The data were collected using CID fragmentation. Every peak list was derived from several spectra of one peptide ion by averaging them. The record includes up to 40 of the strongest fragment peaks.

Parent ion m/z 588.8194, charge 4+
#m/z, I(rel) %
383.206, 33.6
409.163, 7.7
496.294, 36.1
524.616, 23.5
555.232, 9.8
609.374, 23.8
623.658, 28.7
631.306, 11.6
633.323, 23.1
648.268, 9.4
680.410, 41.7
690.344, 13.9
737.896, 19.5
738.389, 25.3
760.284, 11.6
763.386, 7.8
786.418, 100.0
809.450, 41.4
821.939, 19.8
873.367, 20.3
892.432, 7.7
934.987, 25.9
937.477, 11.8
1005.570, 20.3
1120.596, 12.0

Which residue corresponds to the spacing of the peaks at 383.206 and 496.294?
Difference 113.088, in line with leucine or isoleucine (L/I) (residue mass 113.084).

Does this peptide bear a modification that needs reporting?
Modifications to report: none.

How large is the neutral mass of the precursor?
2351.248 Da [(m/z − 1.00728) × 4].

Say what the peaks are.
y3 +AHR (383.206) | y4 +I (496.294) | y5 +I (609.374) | y6 +A (680.410) | y7 +E (809.450) | y9 +PV (1005.570) | y10 +D (1120.596) | y13²⁺ +PEK (737.896) | y14²⁺ +P (786.418) | y14³⁺ (524.616) | y15²⁺ +A (821.939) | y17²⁺ +PE (934.987) | y17³⁺ (623.658) | b8-H2O (763.386) | y13²⁺ iso1 (738.389)

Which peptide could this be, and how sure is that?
{"LIAGEPEAPPEKDPVEAIIAHR": "99%"}

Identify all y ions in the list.
y3, y4, y5, y6, y7, y9, y10, y13, y14, y15 and y17.

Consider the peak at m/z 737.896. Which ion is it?
m/z 737.896 is labelled y13²⁺, which refers to the last 13 residues (PEKDPVEAIIAHR), charge 2+.